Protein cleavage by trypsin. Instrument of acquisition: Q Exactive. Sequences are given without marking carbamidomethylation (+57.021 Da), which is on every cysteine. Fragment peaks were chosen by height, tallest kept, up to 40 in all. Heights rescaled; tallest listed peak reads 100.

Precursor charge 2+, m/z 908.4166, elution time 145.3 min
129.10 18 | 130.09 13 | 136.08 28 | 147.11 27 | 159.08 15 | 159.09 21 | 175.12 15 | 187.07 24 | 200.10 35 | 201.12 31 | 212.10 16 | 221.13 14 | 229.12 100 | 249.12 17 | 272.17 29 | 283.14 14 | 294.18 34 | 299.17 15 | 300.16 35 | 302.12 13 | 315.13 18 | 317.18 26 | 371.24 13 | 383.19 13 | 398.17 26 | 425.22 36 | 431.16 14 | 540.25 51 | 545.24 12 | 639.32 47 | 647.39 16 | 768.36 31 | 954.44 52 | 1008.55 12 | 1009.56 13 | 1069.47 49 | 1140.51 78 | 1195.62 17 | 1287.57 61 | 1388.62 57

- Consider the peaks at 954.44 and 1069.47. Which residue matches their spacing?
  The distance between the peaks is 115.03, which fits the residue mass of aspartate (D), 115.03.

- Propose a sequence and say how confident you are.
  IDAQTFADWEVDMFK 99%

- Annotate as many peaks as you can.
  y1-H2O at 129.10; y1-NH3 at 130.09; y1 at 147.11; internal-DA-CO at 159.08; Imm-W at 159.09; internal-DA at 187.07; internal-AQ at 200.10; a2 at 201.12; internal-TF-CO at 221.13; b2 at 229.12; internal-TF at 249.12; y2 at 294.18; b3 at 300.16; internal-DW at 302.12; internal-DAQ at 315.13; y3 at 425.22; internal-DWE at 431.16; y4 at 540.25; y5 at 639.32; y6 at 768.36; y7 at 954.44; y8 at 1069.47; y9 at 1140.51; y10 at 1287.57; y11 at 1388.62

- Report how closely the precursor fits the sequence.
  Error +0.1 ppm vs. calculated m/z 908.4165.

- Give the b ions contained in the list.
  b2 and b3.

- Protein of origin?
  Alpha-galactosidase (LOC127367896, A0A8C4EKG7), residues 142 to 156.